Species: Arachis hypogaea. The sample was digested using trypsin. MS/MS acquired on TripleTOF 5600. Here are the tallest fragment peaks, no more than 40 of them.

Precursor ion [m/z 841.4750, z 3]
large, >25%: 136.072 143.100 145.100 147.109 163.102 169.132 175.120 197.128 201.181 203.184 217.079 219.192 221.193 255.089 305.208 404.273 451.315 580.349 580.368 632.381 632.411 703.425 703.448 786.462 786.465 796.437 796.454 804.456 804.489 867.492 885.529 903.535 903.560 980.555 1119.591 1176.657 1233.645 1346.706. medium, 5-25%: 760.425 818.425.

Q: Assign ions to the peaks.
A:
m/z 451.315: y1
m/z 580.368: y2
m/z 796.437: y4
m/z 980.555: y6
m/z 1176.657: y8
m/z 404.273: b1
m/z 632.381: b3
m/z 703.425: b4
m/z 804.489: b5
m/z 903.535: b6
m/z 1119.591: b8
m/z 1233.645: b9
m/z 786.465: b5-H2O
m/z 885.529: b6-H2O
m/z 305.208: whole tag

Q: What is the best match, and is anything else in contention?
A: [+304.2054]-VLDATVSENLPVLATDEK[+304.2054]
Est. probability: 0.99
Runners-up: none

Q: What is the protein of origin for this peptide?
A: UPF0603 protein (Ahy_B09g096649, A0A444XLM2), residues 199 to 216; the same sequence is also encoded elsewhere (other genes: 1).

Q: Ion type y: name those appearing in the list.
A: y1, y2, y4, y6 and y8.

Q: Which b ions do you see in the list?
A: b1, b3, b4, b5, b6, b8 and b9.

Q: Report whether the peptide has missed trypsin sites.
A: None present.